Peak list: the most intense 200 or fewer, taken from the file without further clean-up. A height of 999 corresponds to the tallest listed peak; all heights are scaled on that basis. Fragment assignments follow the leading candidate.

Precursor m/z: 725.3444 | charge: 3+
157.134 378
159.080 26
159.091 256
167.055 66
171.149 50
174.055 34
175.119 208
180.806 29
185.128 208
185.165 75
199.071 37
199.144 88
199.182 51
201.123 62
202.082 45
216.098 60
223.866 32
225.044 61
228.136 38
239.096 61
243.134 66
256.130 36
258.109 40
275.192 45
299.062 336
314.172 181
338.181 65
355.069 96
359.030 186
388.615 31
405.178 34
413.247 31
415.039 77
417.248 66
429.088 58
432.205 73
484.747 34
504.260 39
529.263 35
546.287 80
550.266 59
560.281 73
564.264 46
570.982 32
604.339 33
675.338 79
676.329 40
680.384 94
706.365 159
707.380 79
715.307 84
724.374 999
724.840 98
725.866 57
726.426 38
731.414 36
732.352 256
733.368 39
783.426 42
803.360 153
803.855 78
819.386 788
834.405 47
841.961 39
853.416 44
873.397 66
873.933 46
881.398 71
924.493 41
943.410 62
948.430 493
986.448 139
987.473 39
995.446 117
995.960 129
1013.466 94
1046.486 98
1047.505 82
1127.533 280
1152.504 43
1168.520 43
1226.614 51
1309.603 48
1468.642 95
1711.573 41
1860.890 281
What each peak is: y1 +R = 175.119, y3 +LE = 417.248, y4 +E = 546.287, y5 +E = 675.338, y6 +G = 732.352, y7 +S = 819.386, y8 +E = 948.430, y9 +V = 1047.505, y12 +C(cam)FN = 1468.642, y13(2+) +H = 803.360, y15(2+) +GV = 881.398, y16 +V = 1860.890, y17(2+) +E = 995.446, b2 +AL = 185.128, b3 +E = 314.172, b4 +V = 413.247, b10 = 1127.533, b10(2+) = 564.264, b11 +V = 1226.614, y4-NH3 = 529.263, y17-H2O(2+) = 986.448, a2 = 157.134, int LE = 243.134, y13(2+)+i = 803.855
Proposed peptides:
- ALEVGVHC(cam)FNVESGEELER, very strong, 99%
Modifications: carbamidomethylation on C8
Calculated monoisotopic mass: 2173.0110 Da
Precursor error: +0.2 ppm
Intensity explained: 46%
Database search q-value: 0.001
Species: Pseudomonas aeruginosa
Observed mass: 2173.011 Da

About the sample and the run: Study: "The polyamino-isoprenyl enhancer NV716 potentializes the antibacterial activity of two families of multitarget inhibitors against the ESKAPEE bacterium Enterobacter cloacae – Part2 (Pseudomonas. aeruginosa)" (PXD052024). The sample was sourced from Pseudomonas aeruginosa BWHPSA046. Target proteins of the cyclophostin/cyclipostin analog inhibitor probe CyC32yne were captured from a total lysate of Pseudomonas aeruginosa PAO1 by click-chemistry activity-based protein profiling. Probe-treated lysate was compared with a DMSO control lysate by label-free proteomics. Sample conditions: strain: PAO1; material: total cell lysate; extract: streptavidin enrichment of desthiobiotin-clicked proteins. Digestion of the proteins employed trypsin. Spectrometer: Q Exactive Plus. These are deconvoluted peaks, so an ion of higher charge, the precursor included, can appear at its 1+ m/z.